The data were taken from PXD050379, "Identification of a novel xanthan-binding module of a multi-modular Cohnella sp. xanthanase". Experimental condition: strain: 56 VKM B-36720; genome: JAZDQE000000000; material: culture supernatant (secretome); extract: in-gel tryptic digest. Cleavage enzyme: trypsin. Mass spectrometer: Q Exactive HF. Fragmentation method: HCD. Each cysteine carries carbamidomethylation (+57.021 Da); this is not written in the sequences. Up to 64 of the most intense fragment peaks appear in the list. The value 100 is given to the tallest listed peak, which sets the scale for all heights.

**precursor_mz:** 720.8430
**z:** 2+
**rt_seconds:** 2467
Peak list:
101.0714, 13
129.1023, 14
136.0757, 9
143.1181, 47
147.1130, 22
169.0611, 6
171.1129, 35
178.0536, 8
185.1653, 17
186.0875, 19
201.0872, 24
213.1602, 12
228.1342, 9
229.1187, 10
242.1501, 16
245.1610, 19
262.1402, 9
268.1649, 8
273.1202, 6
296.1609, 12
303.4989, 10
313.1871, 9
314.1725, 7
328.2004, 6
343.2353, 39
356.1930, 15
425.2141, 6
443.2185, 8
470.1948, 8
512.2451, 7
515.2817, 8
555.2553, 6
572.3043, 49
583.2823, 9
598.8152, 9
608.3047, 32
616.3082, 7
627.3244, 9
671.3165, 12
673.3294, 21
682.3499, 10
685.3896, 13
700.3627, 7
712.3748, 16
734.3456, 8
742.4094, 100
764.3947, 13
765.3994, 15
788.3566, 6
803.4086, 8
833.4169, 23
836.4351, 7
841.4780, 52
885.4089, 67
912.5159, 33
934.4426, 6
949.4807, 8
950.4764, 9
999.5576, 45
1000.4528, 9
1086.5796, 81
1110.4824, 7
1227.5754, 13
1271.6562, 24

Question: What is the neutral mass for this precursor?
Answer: Using (m/z − 1.00728) × 2, the mass is 1439.671 Da.

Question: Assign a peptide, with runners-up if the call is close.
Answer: EALQNPDGPWADK
Probability correct: 0.99

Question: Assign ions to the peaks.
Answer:
885.4089	y8
201.0872	b2
147.1130	y1
673.3294	y6
129.1023	y1-H2O
101.0714	imm(Q)
296.1609	b3-H2O
262.1402	y2
314.1725	b3
616.3082	y5
1110.4824	y10-NH3
788.3566	y7
555.2553	y10-H2O(2+)
Probable second peptide in the scan: GIGQSSAVGIGGDPVK (2+, m/z 721.39): b2 171.1129, b3 228.1342, y3 343.2353, b4 356.1930, y5 515.2817, y6 572.3043, y7 685.3896, b8 700.3627, y8 742.4094, y9 841.4780, y10 912.5159, y12 1086.5796, y14 1271.6562